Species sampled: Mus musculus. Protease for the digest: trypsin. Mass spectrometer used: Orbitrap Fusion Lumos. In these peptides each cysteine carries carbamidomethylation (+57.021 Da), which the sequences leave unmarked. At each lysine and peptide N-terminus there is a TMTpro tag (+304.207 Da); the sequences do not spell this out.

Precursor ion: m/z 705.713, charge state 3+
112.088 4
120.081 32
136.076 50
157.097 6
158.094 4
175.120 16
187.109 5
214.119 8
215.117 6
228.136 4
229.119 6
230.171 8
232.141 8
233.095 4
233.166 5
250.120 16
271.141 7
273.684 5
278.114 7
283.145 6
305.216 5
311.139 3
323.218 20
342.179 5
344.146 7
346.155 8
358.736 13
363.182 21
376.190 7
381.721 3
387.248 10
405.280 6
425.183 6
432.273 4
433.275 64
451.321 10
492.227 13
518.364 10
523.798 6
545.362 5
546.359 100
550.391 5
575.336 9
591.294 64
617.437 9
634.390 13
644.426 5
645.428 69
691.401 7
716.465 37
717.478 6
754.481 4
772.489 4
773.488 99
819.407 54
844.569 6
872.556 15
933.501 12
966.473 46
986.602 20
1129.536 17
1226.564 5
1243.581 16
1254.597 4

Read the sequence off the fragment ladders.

Precursor neutral mass is 2114.117 Da (m/z 705.713, charge state 3+).

y ladder, read from the C-terminal end, beginning with water plus a proton (19.018):
y1 175.120: +156.102 = R
y2 232.141: +57.021 = G
y3 363.182: +131.041 = M
y4 492.227: +129.045 = E
y5 591.294: +99.067 = V
y7 819.407: +228.113 = a gap consistent with D + L/I, or E + V, or M + P
y8 966.473: +147.066 = F
y9 1129.536: +163.063 = Y
y10 1243.581: +114.045 = N
What is left from the last y ion to MH+: 871.54 = unidentified residues

Starting from a proton (1.007), the b series reads from the N-terminus:
b1 433.275: +432.268 = Q with the terminal +304.21
b2 546.359: +113.084 = L/I
b3 645.428: +99.069 = V
b4 716.465: +71.037 = A
b5 773.488: +57.023 = G
b6 872.556: +99.068 = V
b7 986.602: +114.046 = N

From these steps alone: QLVAGVNYF[228.113]VEMGR. Any L could be I.

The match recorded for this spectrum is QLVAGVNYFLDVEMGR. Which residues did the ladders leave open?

The gap of 228.113 is LD, calculated 228.111.
Peptide mass: 2114.116 Da (calculated).

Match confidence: 99%
Assignments:
y1	175.12
y2	232.14
y3	363.18
y4	492.23
y5	591.29
y7	819.41
y8	966.47
y9	1129.54
y10	1243.58
b1	433.28
b2	546.36
b3	645.43
b4	716.47
b5	773.49
b6	872.56
b7	986.60
y1-NH3	158.09
y2-NH3	215.12
y3-NH3	346.16
y10-NH3	1226.56
a1	405.28
a2	518.36
a3	617.44
int. GV	157.10
int. VN	214.12
int. VAG	228.14
int. LD	229.12
int. NY-CO	250.12
int. GVN	271.14
int. NY	278.11
int. YF-CO	283.15
int. YF	311.14
int. AGVN	342.18
int. DVE	344.15
int. FLD	376.19
int. NYF	425.18
immonium R-NH3	112.09
immonium F	120.08
immonium Y	136.08
whole tag	305.22